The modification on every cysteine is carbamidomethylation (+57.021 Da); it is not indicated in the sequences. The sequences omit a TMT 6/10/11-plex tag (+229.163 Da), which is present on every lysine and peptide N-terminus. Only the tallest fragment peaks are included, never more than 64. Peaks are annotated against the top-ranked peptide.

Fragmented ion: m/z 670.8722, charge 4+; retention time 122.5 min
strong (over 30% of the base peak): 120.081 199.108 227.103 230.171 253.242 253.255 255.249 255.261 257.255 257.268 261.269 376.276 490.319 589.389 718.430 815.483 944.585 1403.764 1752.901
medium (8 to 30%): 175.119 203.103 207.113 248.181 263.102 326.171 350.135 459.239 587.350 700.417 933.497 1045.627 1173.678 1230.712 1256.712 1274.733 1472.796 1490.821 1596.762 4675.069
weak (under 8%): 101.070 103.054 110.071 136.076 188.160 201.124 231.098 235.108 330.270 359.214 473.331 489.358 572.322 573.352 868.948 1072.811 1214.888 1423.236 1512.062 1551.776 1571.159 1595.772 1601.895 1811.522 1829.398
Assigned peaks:
y1 +K 376.276
y2 +N 490.319
y3 +V 589.389
y4 +E 718.430
y5 +P 815.483
y13^2 868.948
b1 +E 359.214
b4 +KID 944.585
b5 +T 1045.627
b6 +Q 1173.678
b6^2 587.350
b7 +T 1274.733
b8 +E 1403.764
b9 +S 1490.821
b11 +FD 1752.901
b12^2 +I 933.497
y4-H2O 700.417
b7-H2O 1256.712
b9-H2O 1472.796
PE-CO internal 199.108
TE-CO internal 203.103
SF-CO internal 207.113
PE internal 227.103
TE internal 231.098
SF internal 235.108
FD internal 263.102
DIP internal 326.171
SFD internal 350.135
immonium Q 101.070
immonium F 120.081
whole tag 230.171
Leading candidate: EKIDTQTESFDIPEVNK [high, 99%]
Mods: only the fixed ones; Elemental formula: C110[13C]12H197N24[15N]3O39; Precursor error: +0.8 ppm; Cleavages seen: 13 of 16; Source protein: Hypoxia up-regulated protein 1 (MGAL_10B092176B, A0A8B6D5X1); Observed mass: 2679.460 Da; Stretches of unproven order: K2-D4, F10-D11

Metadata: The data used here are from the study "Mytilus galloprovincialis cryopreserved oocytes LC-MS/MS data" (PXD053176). Sample species: Mytilus galloprovincialis. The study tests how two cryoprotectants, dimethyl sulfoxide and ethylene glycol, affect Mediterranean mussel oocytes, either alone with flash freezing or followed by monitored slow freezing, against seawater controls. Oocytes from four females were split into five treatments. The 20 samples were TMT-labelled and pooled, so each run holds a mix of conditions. Sample conditions: material: oocytes; multiplexed conditions: seawater control, DMSO 1.5 M, ethylene glycol 1.5 M, each cryoprotectant with flash freezing or monitored slow freezing; fraction: 4. The protease used was trypsin. Instrument of acquisition: LTQ Orbitrap Elite.